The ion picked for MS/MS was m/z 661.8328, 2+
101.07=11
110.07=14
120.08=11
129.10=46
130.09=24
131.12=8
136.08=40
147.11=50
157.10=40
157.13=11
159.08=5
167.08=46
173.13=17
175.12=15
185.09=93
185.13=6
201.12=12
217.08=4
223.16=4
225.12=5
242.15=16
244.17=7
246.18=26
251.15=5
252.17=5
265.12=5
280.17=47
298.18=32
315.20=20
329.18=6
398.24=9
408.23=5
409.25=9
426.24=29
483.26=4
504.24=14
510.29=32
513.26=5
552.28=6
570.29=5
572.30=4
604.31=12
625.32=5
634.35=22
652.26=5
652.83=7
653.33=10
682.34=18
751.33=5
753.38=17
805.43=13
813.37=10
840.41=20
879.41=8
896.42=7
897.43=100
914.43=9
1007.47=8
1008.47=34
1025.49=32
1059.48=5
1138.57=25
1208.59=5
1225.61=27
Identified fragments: immonium Q (101.07); y1-H2O (129.10); y1-NH3 (130.09); immonium Y (136.08); y1 (147.11); a2 (157.10); SA internal (159.08); b2-H2O (167.08); SL-CO internal (173.13); b2 (185.09); SL internal (201.12); DT internal (217.08); LQ internal (242.15); y2 (246.18); TY internal (265.12); b3-H2O (280.17); b3 (298.18); SLQ internal (329.18); a4 (398.24); b4-H2O (408.23); y3 (409.25); b4 (426.24); b5 (483.26); y10-H2O++ (504.24); y4 (510.29); b6-H2O (552.28); b6 (570.29); y5 (625.32); precursor-H2O++ (652.83); precursor-NH3++ (653.33); y6 (682.34); y7 (753.38); b9 (813.37); y8 (840.41); b10-H2O (896.42); y9 (897.43); b10 (914.43); y10-H2O (1007.47); y10-NH3 (1008.47); y10 (1025.49); b11-H2O (1059.48); y11 (1138.57); y12-NH3 (1208.59); y12 (1225.61)
ID: PSLQGSAGDTYVK
ID confidence: 99%
Modifications: none
Calculated monoisotopic mass: 1321.6514 Da
Explained intensity: 84%
Bonds covered: 12 of 12
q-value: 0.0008
From protein: RNA recognition motif-containing protein (Esi_0080_0116, D7G7E1)
Location: 129-141
Precursor neutral mass: 1321.651 Da
Cleavage: one end was not made by the enzyme
Order taken from the database: none

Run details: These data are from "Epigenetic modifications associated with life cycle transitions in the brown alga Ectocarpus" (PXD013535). Taxonomy: Ectocarpus siliculosus. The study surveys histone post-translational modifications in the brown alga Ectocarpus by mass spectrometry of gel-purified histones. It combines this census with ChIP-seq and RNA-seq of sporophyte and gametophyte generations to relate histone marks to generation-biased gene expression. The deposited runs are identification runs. Sample conditions: strain: Ec32; material: histones from isolated nuclei; extract: acid-extracted histones, SDS-PAGE gel band, protease digest. Proteins were subjected to digestion with trypsin. Peptides were fragmented with HCD and the spectra were recorded on Q Exactive HF-X.